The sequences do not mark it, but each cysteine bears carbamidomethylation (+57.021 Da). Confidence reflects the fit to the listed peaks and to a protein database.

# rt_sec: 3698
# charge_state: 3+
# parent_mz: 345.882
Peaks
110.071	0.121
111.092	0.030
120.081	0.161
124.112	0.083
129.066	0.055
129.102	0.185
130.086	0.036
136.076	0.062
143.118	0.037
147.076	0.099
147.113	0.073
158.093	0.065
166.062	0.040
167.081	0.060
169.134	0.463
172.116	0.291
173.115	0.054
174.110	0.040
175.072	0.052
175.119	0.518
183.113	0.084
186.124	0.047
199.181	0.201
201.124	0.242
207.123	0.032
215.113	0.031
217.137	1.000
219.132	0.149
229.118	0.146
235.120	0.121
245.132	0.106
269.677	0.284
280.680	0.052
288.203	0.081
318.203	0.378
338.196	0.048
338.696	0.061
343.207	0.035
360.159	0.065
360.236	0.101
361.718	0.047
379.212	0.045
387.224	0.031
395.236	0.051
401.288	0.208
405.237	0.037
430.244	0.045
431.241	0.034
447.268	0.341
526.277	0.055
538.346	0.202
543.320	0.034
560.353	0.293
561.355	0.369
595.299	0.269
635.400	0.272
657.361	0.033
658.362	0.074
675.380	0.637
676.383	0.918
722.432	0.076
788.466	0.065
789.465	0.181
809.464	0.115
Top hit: LLSSPHLLR
P(correct): 0.99
Monoisotopic mass: 1034.6237 Da
Matched intensity: 25%
From protein: SEC7 domain-containing protein (A0A8R2LYC2)
Observed mass: 1034.624 Da
Peaks accounted for:
  175.12 y1
  288.20 y2
  401.29 y3
  538.35 y4
  269.68 y4++
  635.40 y5
  318.20 y5++
  722.43 y6
  361.72 y6++
  809.46 y7
  405.24 y7++
  158.09 y1-NH3
  199.18 a2
  110.07 immonium H
Looks chimeric with: IMIDLSGKR [z=3] - b2 245.13, y3 360.24, y4 447.27, y5 560.35, y6 675.38, y7 788.47

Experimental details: Source species: Bombyx mori. Experimental condition: material: whole animal; time: egg, freshly laid (white); stage: egg. Protein digestion was performed with trypsin. The mass spectrometer used was Orbitrap Exploris 480, with HCD as the fragmentation method.